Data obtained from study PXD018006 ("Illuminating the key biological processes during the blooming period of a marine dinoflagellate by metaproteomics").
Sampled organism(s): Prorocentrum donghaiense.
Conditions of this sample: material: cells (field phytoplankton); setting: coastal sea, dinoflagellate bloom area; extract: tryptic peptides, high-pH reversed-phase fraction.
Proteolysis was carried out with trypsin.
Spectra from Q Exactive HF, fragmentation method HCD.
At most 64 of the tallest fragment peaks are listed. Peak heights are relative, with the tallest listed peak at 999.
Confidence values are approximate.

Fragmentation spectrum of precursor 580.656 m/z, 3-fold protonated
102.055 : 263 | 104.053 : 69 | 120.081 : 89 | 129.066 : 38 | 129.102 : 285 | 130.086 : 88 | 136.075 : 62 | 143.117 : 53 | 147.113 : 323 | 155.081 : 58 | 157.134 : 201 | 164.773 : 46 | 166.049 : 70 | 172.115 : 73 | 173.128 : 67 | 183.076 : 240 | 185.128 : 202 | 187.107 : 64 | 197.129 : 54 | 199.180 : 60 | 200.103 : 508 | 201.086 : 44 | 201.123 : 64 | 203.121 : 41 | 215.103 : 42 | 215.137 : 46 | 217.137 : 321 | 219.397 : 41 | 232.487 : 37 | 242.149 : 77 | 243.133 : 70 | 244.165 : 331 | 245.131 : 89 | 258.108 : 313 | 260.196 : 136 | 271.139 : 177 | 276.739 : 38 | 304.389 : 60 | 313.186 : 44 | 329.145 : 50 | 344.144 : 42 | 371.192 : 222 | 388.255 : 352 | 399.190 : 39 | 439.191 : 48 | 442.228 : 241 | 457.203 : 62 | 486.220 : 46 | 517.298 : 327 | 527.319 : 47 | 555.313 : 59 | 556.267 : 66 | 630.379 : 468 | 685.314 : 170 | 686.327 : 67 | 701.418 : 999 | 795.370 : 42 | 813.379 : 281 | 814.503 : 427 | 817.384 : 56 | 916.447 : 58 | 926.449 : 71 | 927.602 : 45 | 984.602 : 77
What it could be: none found
Observed mass: 1738.946 Da